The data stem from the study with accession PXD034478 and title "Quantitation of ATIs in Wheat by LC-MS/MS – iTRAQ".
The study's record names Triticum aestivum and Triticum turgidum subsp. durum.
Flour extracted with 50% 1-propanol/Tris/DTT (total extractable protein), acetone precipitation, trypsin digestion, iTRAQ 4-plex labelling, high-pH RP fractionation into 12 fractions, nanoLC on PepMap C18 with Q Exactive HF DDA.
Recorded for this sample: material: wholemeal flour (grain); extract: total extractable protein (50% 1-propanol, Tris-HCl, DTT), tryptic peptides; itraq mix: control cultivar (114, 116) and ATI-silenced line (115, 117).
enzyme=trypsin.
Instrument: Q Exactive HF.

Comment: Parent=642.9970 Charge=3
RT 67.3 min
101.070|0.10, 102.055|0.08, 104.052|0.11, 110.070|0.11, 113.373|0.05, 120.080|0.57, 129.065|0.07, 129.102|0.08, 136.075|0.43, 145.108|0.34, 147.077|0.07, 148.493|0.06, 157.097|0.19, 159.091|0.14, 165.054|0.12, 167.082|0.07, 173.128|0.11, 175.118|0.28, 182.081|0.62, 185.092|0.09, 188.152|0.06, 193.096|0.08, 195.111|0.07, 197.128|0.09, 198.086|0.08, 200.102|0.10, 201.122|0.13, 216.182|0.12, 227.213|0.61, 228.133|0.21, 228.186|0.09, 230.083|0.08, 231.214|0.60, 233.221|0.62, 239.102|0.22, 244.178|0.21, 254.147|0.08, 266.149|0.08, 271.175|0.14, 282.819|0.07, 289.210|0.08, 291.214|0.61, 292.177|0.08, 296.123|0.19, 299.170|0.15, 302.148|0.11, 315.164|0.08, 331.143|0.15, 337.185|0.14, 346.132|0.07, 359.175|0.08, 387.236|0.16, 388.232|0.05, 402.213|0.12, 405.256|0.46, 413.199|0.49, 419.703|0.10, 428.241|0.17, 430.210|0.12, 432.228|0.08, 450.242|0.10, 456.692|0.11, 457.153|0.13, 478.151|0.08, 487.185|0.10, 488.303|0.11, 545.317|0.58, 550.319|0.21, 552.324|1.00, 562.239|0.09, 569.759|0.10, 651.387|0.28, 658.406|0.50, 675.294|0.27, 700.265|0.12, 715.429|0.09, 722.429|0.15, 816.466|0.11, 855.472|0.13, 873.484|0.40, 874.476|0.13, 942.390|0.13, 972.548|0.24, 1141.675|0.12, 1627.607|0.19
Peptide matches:
#1 VGAAMPSLDFDTAVFNK(itraq4) (almost certain, 99%)
Chemical formula: C84[13C]3H135N20[15N]O26S; Monoisotopic mass: 1925.9679 Da; Precursor error: +0.7 ppm; Bonds covered: 9 of 16; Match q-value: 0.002; Measured neutral mass: 1925.969 Da; Order taken from the database: V1-G2, P6-T12
What each peak is: 291.214 [y1] | 405.256 [y2] | 552.324 [y3] | 651.387 [y4] | 722.429 [y5] | 157.097 [b2] | 228.133 [b3] | 299.170 [b4] | 430.210 [b5] | 388.232 [y2-NH3] | 129.102 [a2] | 271.175 [a4] | 402.213 [a5] | 200.102 [int. GAA] | 331.143 [int. GAAM] | 413.199 [int. PSLD] | 675.294 [int. PSLDFD] | 104.052 [imm M] | 120.080 [imm F] | 145.108 [whole tag]